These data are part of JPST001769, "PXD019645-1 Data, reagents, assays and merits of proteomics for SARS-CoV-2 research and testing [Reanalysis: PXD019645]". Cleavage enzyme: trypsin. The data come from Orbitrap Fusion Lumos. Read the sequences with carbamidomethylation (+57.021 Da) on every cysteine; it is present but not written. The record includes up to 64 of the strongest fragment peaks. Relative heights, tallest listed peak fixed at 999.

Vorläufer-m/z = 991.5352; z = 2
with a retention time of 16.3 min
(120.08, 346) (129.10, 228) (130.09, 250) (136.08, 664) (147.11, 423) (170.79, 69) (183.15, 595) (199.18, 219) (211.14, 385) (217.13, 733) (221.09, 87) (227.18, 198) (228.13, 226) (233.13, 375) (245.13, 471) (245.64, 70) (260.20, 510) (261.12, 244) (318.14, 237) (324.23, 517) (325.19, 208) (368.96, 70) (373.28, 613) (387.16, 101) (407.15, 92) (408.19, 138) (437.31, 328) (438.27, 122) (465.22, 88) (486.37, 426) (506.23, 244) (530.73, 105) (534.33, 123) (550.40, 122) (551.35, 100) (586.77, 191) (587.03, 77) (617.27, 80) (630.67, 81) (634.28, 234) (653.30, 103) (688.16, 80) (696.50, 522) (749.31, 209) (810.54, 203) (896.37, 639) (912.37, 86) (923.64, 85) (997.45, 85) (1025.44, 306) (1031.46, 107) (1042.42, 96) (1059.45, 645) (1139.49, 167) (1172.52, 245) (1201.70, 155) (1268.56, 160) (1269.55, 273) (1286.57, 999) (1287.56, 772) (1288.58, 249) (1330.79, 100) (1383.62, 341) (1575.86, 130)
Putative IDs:
#1 FPYGSTQDYLNPIILIK, probability 0.60
#2 PFYGSTQDYLNPIILIK, probability 0.35
These differ by one swap of neighbours.
Neutral mass: 1981.056 Da
Interpreted peaks under the best match: 120.08 (immonium F), 129.10 (y1-H2O), 130.09 (y1-NH3), 136.08 (immonium Y), 147.11 (y1), 183.15 (internal PI-CO), 199.18 (internal II-CO), 211.14 (internal PI), 217.13 (a2), 221.09 (internal YG), 227.18 (internal II), 228.13 (internal LN), 233.13 (internal PY-CO), 245.13 (b2), 260.20 (y2), 261.12 (internal PY), 318.14 (internal PYG), 324.23 (internal PII), 325.19 (internal LNP), 373.28 (y3), 407.15 (internal QDY), 408.19 (b3), 437.31 (internal PIIL), 465.22 (b4), 486.37 (y4), 506.23 (internal DYLN), 550.40 (internal PIILI), 653.30 (b6), 696.50 (y6), 810.54 (y7), 896.37 (b8), 923.64 (y8), 1042.42 (b9-NH3), 1059.45 (b9), 1172.52 (b10), 1201.70 (y10), 1268.56 (b11-H2O), 1269.55 (b11-NH3), 1286.57 (b11), 1383.62 (b12)